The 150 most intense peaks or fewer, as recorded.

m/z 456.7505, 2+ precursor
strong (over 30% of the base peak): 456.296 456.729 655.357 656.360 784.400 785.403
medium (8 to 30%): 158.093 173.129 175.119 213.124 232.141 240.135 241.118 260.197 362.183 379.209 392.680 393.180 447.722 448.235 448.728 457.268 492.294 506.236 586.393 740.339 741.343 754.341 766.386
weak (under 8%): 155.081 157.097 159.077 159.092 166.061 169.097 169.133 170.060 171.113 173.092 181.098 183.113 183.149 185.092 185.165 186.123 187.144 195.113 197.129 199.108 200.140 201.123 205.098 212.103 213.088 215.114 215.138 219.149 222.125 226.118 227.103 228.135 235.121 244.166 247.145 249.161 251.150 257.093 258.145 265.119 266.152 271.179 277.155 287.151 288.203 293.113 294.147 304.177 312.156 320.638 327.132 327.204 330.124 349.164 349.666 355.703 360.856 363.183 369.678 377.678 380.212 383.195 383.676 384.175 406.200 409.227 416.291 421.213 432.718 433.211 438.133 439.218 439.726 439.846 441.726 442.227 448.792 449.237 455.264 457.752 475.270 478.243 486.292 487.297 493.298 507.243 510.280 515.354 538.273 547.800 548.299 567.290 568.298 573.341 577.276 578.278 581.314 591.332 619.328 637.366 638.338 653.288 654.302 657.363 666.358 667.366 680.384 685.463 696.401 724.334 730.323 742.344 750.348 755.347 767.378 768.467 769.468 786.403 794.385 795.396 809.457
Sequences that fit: {"KEYLFGR": "very high"}
Formula: C43H65N11O11; Theoretical neutral mass: 911.4865 Da; Explained intensity: 45%
What each peak is: y1-NH3+ (158.093); y1+ (175.119); int(FG) (205.098); y2-NH3+ (215.114); y2+ (232.141); b2-H2O+ (240.135); b2-NH3+ (241.118); int(YL-CO) (249.161); b2+ (258.145); int(EY-CO) (265.119); int(YL) (277.155); int(EY) (293.113); y3-NH3+ (362.183); y3-NH3+ iso1 (363.183); y3+ (379.209); y3+ iso1 (380.212); int(EYL) (406.200); b3+ (421.213); precursor-NH3++ (448.235); y4-NH3+ (475.270); y4+ (492.294); y4+ iso1 (493.298); y5+ (655.357); y5+ iso1 (656.360); y5+ iso2 (657.363); y6-H2O+ (766.386); y6-NH3+ (767.378); y6+ (784.400); y6+ iso1 (785.403); y6+ iso2 (786.403)

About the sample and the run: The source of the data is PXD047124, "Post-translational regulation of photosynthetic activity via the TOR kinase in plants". Organism(s): Nicotiana benthamiana. Sample conditions: material: leaf; treatment: AZD-8055 (TOR inhibitor); dose: 10 µM. Protein cleavage by trypsin. Recorded with HCD fragmentation (instrument: Q Exactive).